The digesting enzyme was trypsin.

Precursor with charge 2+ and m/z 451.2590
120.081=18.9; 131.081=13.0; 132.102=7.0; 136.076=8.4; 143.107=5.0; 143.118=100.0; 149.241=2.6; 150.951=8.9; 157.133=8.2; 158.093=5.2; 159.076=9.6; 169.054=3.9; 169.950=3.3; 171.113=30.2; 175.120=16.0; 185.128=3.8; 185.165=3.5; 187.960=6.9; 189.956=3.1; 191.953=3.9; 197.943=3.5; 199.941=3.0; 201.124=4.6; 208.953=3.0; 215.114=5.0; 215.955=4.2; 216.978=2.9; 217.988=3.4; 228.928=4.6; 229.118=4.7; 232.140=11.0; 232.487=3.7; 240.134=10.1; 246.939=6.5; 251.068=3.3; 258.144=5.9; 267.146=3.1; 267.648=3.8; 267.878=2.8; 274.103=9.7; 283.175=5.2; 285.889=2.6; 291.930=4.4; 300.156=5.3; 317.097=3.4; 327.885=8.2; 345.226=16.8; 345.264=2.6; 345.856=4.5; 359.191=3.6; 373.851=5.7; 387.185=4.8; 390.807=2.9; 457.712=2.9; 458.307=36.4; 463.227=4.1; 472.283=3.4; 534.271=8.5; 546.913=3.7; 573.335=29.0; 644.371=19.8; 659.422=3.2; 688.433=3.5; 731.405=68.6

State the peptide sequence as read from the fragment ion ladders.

Converting the precursor at m/z 451.2590 (2+) to neutral mass gives 900.503 Da.

y series read C-terminus first; origin at water plus a proton (19.018):
y1 175.120: +156.102 = R
y2 232.140: +57.020 = G
y3 345.226: +113.086 = L/I
y4 458.307: +113.081 = L/I
y5 573.335: +115.028 = D
y6 644.371: +71.036 = A
y7 731.405: +87.034 = S
Taking the last y ion from MH+ leaves 170.11 = possibly A + V, or G + L/I

For the b series, read from the N-terminus and start from a proton (1.007):
b2 171.113: +170.106 = possibly A + V, or G + L/I
b3 258.144: +87.031 = S

Partial sequence: [gap 170.106]SADLLGR. Leu and Ile weigh the same, so both are written L.

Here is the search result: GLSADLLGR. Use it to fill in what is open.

170.106 Da is GL, whose residues add up to 170.106.
The peptide's calculated mass is 900.503 Da.

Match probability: 0.99
Fragment ions: {"y1": 175.120, "y2": 232.140, "y3": 345.226, "y4": 458.307, "y5": 573.335, "y6": 644.371, "y7": 731.405, "b2": 171.113, "b3": 258.144, "y1-NH3": 158.093, "y2-NH3": 215.114, "b3-H2O": 240.134, "a2": 143.118, "internal SA-CO": 131.081, "internal SA": 159.076, "internal LS": 201.124, "internal DL": 229.118, "internal SAD": 274.103, "internal ADL": 300.156, "internal LSAD": 387.185}